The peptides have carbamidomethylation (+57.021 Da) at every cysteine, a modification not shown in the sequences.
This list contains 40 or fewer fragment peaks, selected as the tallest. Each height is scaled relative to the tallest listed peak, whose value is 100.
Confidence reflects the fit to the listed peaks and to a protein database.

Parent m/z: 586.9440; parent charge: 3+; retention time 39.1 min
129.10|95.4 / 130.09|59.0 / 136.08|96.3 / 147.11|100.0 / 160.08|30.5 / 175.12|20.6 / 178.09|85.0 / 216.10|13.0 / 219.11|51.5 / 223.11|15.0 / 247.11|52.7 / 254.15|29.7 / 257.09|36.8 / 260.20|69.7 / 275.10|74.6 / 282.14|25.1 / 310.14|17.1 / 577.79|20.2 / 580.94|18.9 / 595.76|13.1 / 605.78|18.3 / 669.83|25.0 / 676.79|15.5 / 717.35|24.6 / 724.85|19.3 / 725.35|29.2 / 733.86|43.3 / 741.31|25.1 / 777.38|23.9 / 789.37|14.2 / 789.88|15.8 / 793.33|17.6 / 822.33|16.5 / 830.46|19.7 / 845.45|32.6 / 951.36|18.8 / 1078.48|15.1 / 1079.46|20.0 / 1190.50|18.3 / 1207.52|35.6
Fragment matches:
y1 +K	147.11
y2 +I	260.20
y9++	605.78
y10++ +K	669.83
y11++ +Q	733.86
y12++ +S	777.38
b6	793.33
y1-H2O	129.10
y1-NH3	130.09
y11-H2O++	724.85
y11-NH3++	725.35
b2-H2O	275.10
b10-H2O++	676.79
b11-H2O++	741.31
a1	178.09
parent-H2O+++	580.94
internal SQ	216.10
Imm-Y	136.08
Best candidate: (ac)-YSQKEDRYEEEIK
Chance of being right: 0.99
Other candidates: none
Mods: acetylation on the N-terminus
Chemical formula: C76H115N19O29
Theoretical neutral mass: 1757.8108 Da
Intensity explained: 60%
Cleavages seen: 7 of 12
Source protein: Tropomyosin alpha-1 chain (TPM1, P09493)
Residues: 214-226
Organism: Homo sapiens
Residues the ladder does not order: E5-D6, R7-E11

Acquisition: Sample species: Homo sapiens. Sample conditions: clinical group: histologically normal; time: adult; material: urinary bladder; extract: SDS-PAGE gel protein fractionation; method: gel fractionation, LTQ Orbitrap Elite; fraction: 18. The enzyme used for digestion was trypsin. Note that fragmentation was by HCD.